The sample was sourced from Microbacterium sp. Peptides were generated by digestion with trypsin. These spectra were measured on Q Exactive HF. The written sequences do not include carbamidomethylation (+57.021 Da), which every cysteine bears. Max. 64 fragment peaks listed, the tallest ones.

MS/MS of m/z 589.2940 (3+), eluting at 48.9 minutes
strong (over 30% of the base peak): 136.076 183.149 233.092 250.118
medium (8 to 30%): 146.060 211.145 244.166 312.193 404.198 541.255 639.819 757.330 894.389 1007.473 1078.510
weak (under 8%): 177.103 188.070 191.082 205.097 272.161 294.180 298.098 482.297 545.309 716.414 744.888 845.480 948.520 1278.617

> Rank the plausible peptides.
NYPITVALHTDHCPK
Match confidence: 0.99

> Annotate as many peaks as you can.
136.08 is Y immonium, 183.15 is internal PI-CO, 211.15 is internal PI, 244.17 is y2, 250.12 is a2, 272.16 is internal TVA, 294.18 is internal PIT-H2O, 298.10 is internal HC, 312.19 is internal PIT, 404.20 is y3, 482.30 is internal PITVA, 541.26 is y4, 639.82 is y11^2, 744.89 is y13^2, 757.33 is y6, 894.39 is y7, 1007.47 is y8, 1078.51 is y9, 1278.62 is y11

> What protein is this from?
Fructose-bisphosphate aldolase (NS220_16145, A0A147ETD6, Microbacterium testaceum), residues 85 to 99; it is shared, with other genes numbering 4.